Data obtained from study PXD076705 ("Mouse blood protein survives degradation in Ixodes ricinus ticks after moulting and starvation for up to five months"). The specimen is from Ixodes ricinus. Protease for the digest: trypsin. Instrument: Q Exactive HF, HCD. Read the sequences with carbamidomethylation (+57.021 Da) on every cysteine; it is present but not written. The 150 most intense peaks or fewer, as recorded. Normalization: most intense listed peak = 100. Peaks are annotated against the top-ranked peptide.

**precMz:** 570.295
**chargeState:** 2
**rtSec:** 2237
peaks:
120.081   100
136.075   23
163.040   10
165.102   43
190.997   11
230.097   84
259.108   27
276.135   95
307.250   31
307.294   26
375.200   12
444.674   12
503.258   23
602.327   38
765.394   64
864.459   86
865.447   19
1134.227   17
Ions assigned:
- imm. F, 120.081
- imm. Y, 136.075
- b(2)-NH3, 259.108
- b(2), 276.135
- b(3), 375.200
- y(5), 503.258
- y(6), 602.327
- y(7), 765.394
- y(8), 864.459
First choice: FQVYVSGPSR (probable, 90%)
PTMs: none
Chemical formula: C52H78N14O15
Share of listed intensity explained: 65%
Source protein: Homogentisate 1,2-dioxygenase (A0A131Y425)
Order not shown by the fragments: F1-Q2, S6-R10